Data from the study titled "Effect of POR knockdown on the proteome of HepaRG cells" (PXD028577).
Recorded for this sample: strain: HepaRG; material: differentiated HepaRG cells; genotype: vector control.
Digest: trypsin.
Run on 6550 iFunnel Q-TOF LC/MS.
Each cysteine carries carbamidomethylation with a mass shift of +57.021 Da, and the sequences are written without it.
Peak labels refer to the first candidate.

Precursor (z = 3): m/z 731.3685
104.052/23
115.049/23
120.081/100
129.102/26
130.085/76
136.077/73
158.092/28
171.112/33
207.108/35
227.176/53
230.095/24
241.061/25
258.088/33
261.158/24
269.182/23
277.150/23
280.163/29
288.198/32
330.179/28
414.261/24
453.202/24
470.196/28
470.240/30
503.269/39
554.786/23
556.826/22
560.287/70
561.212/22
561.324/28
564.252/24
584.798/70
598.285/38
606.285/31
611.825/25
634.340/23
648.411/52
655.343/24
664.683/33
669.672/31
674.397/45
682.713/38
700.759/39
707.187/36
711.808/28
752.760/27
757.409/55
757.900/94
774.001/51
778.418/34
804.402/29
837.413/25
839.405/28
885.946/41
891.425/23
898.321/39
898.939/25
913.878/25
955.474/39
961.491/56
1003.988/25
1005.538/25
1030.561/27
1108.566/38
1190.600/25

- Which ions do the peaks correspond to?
  y2 = 288.198, y6 = 839.405, y15++ = 898.939, y16++ = 955.474, y17++ = 1003.988, b1 = 115.049, b6 = 598.285, b11++ = 560.287, b12 = 1190.600, y9-NH3++ = 564.252, a2 = 158.092, imm. Y = 136.077

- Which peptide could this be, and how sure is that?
  #1 (carb)-AAPLDSIHSLAAYYIDCIR (confidence 0.90)

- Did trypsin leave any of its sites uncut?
  No.

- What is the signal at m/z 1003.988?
  Assignment for m/z 1003.988: y17++, i.e. the last 17 residues (PLDSIHSLAAYYIDCIR), charge 2+.

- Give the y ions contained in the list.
  y2, y6, y15, y16 and y17.